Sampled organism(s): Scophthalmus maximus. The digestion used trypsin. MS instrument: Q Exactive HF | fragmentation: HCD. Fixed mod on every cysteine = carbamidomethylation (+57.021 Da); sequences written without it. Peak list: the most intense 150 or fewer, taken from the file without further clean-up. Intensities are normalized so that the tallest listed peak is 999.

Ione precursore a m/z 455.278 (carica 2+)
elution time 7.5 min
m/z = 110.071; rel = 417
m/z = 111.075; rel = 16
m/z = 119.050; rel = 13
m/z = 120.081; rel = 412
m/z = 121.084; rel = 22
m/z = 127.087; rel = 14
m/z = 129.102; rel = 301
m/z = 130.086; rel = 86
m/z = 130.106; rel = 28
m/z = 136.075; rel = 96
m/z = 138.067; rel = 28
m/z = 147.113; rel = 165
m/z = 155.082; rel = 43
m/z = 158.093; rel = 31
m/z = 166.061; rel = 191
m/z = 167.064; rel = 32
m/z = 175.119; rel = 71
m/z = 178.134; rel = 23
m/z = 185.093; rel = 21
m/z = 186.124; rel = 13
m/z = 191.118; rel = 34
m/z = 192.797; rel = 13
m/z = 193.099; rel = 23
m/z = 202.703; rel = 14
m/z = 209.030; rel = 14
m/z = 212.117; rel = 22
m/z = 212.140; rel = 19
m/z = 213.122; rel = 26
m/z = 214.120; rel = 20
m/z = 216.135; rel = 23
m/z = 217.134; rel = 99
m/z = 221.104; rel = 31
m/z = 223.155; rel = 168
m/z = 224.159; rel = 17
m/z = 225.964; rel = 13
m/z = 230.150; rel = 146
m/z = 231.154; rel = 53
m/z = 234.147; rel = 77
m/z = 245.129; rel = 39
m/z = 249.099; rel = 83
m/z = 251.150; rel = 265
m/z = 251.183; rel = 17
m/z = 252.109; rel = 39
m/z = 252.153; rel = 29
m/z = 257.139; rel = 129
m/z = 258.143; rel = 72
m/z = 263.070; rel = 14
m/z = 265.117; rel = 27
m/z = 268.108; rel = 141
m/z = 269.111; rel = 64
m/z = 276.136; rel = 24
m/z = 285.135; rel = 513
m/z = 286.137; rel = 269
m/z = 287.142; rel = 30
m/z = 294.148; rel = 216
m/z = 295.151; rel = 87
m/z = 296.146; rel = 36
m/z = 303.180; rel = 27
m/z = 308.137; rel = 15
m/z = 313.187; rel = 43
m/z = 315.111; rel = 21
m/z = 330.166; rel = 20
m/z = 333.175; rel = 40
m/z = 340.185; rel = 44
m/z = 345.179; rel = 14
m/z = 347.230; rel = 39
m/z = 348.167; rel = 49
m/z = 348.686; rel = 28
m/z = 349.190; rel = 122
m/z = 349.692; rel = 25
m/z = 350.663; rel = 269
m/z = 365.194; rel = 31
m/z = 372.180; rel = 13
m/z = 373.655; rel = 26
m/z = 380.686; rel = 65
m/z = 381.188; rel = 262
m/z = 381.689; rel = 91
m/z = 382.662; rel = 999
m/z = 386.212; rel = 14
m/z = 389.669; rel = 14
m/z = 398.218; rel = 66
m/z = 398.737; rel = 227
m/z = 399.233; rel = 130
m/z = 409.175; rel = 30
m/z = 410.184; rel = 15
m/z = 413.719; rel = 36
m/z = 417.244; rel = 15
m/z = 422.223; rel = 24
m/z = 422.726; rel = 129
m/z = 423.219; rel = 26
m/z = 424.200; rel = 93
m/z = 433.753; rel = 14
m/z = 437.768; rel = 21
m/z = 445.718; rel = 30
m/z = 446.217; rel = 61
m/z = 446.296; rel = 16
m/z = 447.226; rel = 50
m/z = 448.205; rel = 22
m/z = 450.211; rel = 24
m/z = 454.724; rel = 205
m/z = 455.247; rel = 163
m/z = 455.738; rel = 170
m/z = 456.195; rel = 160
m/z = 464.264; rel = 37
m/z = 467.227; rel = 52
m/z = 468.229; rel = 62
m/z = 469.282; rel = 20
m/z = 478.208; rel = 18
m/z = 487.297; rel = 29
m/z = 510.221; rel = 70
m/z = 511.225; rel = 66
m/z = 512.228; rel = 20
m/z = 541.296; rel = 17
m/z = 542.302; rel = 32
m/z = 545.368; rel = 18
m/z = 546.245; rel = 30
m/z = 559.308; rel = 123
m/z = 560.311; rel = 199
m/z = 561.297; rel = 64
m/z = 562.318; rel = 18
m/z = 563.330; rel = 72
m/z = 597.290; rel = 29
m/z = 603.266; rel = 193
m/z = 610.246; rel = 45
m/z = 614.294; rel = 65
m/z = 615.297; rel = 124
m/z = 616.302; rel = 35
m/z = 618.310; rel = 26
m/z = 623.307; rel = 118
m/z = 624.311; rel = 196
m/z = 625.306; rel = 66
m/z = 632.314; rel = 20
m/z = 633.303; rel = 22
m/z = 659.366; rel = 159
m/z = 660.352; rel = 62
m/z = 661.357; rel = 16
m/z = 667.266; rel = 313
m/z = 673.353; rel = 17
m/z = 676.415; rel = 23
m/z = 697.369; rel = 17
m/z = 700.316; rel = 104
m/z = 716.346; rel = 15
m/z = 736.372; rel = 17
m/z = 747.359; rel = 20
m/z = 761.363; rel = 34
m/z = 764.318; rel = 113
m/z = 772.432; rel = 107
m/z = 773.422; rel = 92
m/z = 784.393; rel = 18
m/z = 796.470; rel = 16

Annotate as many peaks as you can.
110.071 imm(H), 111.075 imm(H)+i, 129.102 y1-H2O, 130.086 y1-NH3, 130.106 y1-H2O+i, 147.113 y1, 216.135 y2-H2O, 223.155 a2, 224.159 a2+i, 234.147 y2, 251.150 b2, 252.153 b2+i, 347.230 y3, 348.167 b3-NH3, 365.194 b3, 398.737 y7(2+), 446.296 y4, 464.264 b4, 545.368 y5, 563.330 b5, 676.415 b6, 796.470 y7

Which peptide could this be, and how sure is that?
LHNVVISK
Reliability: 99%
Next best: none
Another precursor seems to contribute: FPGCM[Oxidation]AGR/2 at m/z 456.20, with 175.119 y1, 245.129 b2, 303.180 y3, 450.211 y4, 610.246 y5, 667.266 y6, 764.318 y7